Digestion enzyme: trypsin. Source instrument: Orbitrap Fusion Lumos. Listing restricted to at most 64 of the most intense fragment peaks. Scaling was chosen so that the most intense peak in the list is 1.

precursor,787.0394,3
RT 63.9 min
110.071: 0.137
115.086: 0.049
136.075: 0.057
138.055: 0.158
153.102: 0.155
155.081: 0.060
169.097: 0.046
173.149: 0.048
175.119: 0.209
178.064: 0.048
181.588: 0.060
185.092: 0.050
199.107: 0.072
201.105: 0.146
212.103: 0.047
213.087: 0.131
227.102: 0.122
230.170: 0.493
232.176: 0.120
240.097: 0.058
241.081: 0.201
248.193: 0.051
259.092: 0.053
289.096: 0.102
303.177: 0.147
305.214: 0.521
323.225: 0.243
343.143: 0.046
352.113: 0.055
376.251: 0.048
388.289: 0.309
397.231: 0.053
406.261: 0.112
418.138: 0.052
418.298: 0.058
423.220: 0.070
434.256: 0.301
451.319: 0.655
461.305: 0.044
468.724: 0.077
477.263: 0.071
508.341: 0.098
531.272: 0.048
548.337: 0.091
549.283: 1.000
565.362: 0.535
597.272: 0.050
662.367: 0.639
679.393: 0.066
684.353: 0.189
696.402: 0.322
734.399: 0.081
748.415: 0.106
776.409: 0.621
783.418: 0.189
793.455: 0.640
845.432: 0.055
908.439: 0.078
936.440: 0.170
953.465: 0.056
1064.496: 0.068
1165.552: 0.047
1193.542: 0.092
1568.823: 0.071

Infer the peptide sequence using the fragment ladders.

The precursor, m/z 787.0394 with charge state 3+, has neutral mass 2358.096 Da.

y series, read from the C-terminus, starting from water plus a proton (19.018):
y1 451.319: +432.301 = K(+304.21)
y2 565.362: +114.043 = N
y3 696.402: +131.040 = M
y4 793.455: +97.053 = P
MH+ exceeds the last y ion by 1565.65, corresponding to residues left unassigned

With a proton (1.007) as the starting point, the b ladder from the N-terminus reads:
b1 434.256: +433.249 = E with the terminal +304.21
b2 549.283: +115.027 = D
b3 662.367: +113.084 = L/I
b4 776.409: +114.042 = N
b5 936.440: +160.031 = C(+57.02)
b6 1064.496: +128.056 = Q
b7 1193.542: +129.046 = E

b 1193.542 plus y 793.455 differs from the neutral mass plus two protons by 373.11 = residues left unassigned

That gives [+304.2071]-EDLNC[+57.0215]QE<gap 373.11>PMNK[+304.2071]; these steps do not settle the rest. Any L could be I.

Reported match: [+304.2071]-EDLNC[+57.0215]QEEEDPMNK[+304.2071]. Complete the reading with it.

- EED: calculated 373.112, observed 373.11
The peptide's calculated mass is 2358.096 Da.

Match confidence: 0.99
Matched peaks: 185.09 [int(DP-28)] | 213.09 [int(DP)] | 241.08 [int(EE-18)] | 259.09 [int(EE)] | 289.10 [int(C[+57.0215]Q)] | 305.21 [whole tag] | 343.14 [int(PMN)] | 397.23 [y4^2] | 406.26 [a1] | 418.14 [int(C[+57.0215]QE)] | 434.26 [b1] | 451.32 [y1] | 531.27 [b2-18] | 548.34 [y2-17] | 549.28 [b2] | 565.36 [y2] | 662.37 [b3] | 696.40 [y3] | 748.42 [a4] | 776.41 [b4] | 793.46 [y4] | 908.44 [a5] | 936.44 [b5] | 1064.50 [b6] | 1165.55 [a7] | 1193.54 [b7]